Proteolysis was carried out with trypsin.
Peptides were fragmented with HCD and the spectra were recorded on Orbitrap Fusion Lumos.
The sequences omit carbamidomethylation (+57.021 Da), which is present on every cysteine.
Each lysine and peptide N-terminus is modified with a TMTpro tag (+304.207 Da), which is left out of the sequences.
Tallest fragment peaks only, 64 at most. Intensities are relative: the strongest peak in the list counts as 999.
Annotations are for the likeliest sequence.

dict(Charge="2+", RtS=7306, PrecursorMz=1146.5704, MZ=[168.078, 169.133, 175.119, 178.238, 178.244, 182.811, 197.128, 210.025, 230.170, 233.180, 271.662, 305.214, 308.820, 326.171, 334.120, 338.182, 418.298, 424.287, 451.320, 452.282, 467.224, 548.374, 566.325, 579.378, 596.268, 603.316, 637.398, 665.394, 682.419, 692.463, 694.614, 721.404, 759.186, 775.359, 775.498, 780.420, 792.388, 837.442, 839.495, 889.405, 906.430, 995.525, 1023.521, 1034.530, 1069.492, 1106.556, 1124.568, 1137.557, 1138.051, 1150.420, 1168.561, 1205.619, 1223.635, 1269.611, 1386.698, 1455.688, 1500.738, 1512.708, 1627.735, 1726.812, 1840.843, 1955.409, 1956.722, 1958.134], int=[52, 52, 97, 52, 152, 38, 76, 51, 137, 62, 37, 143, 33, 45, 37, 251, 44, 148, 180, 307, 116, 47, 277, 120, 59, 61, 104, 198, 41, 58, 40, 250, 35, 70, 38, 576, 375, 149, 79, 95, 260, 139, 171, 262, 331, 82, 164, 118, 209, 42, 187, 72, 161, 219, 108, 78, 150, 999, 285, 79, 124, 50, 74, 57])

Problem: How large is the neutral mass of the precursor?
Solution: First m/z − 1.00728, then × 2: 2291.126 Da.

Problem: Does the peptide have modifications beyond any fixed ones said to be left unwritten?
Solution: No.

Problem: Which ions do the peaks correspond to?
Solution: 175.119 = y1, 338.182 = y2, 467.224 = y3, 596.268 = y4, 792.388 = y6, 906.430 = y7, 1069.492 = y8, 1168.561 = y9, 1269.611 = y10, 1455.688 = y11, 1512.708 = y12, 1627.735 = y13, 1726.812 = y14, 1840.843 = y15, 452.282 = b1, 566.325 = b2, 665.394 = b3, 780.420 = b4, 837.442 = b5, 1023.521 = b6, 1124.568 = b7, 1223.635 = b8, 1386.698 = b9, 1500.738 = b10, 775.359 = y6-NH3, 889.405 = y7-NH3, 1106.556 = b7-H2O, 1205.619 = b8-H2O, 424.287 = a1, 637.398 = a3, 995.525 = a6, 1137.557 = p-H2O 2+, 1138.051 = p-NH3 2+, 169.133 = int(PV-CO), 197.128 = int(PV), 326.171 = int(PVE), 305.214 = tag ion

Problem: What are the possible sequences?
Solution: FNVDGWTVYNPVEEYR
Confidence: 99%